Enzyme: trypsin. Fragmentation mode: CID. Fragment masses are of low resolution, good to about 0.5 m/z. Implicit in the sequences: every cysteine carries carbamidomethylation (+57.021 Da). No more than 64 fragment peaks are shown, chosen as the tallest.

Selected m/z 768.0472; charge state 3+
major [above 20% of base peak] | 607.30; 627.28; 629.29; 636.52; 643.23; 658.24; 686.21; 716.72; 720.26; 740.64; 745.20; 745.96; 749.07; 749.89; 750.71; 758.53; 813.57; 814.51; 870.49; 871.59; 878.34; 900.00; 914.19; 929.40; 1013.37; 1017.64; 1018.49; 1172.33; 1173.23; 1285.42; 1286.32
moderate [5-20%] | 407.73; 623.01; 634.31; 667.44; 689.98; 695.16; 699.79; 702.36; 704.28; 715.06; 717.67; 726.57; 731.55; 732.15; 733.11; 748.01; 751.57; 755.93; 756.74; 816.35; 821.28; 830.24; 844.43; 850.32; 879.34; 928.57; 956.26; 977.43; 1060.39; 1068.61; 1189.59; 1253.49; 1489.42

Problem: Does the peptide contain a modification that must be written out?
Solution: No, there is none to report.

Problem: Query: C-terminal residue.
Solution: Residue: lysine (K).

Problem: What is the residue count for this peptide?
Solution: 19 amino acid residues.

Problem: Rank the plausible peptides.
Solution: SDMECYKEEIFGPVLLLMK
Match confidence: highly likely, 90%

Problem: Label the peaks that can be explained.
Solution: b5 = 623.01; b10-H2O++ = 634.31; b10++ = 643.23; y12++ = 695.16; b11++ or y6 = 716.72; b12++ = 745.20; y7 = 813.57; y7 13C = 814.51; y8 = 870.49; y8 13C = 871.59; b15++ = 900.00; b7 = 914.19; b17++ = 1013.37; y9 = 1017.64; y9 13C = 1018.49; b9 = 1172.33; b9 13C = 1173.23; b10 = 1285.42; b10 13C = 1286.32; b12 = 1489.42

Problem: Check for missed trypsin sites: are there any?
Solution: It contains 1, located after K7.

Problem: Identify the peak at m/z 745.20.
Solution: m/z 745.20: b12++, the first 12 residues (SDMECYKEEIFG), charge 2+.

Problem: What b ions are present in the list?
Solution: b5, b7, b9, b10, b12, b15 and b17.

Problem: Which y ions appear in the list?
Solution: y7, y8, y9 and y12.